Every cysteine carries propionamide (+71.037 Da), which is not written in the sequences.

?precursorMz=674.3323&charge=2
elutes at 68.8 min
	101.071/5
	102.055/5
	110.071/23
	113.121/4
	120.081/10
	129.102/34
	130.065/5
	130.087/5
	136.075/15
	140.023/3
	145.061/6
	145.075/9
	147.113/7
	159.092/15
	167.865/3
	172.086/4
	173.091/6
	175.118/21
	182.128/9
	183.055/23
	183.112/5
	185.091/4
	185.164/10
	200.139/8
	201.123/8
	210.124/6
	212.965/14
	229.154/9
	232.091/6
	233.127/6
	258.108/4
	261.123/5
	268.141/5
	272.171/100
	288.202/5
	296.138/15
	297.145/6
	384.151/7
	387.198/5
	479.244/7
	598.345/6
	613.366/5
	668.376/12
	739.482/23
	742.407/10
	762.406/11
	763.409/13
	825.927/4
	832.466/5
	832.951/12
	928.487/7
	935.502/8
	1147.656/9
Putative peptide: SGSSTWELLDPR
Chance of being right: 99%
Elemental formula: C58H90N16O21
Calculated mass: 1346.6466 Da
Bonds covered: 8 of 11
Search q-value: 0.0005
Protein's organism: Bos taurus
Residues the ladder does not order: S1-G2, S4-T5
Explained peaks: 102.055 is E immonium | 145.061 is b2 | 159.092 is W immonium | 175.118 is y1 | 232.091 is b3 | 272.171 is y2 | 387.198 is y3 | 613.366 is y5 | 742.407 is y6 | 928.487 is y7

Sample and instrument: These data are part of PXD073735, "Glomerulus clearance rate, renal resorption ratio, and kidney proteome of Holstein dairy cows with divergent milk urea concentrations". Species of origin: Bos taurus. Conditions of this sample: strain: German Holstein; material: kidney cortex and medulla; medium: total mixed ration, 15% crude protein. Proteolytic enzyme: trypsin. Instrument of acquisition: Q Exactive HF.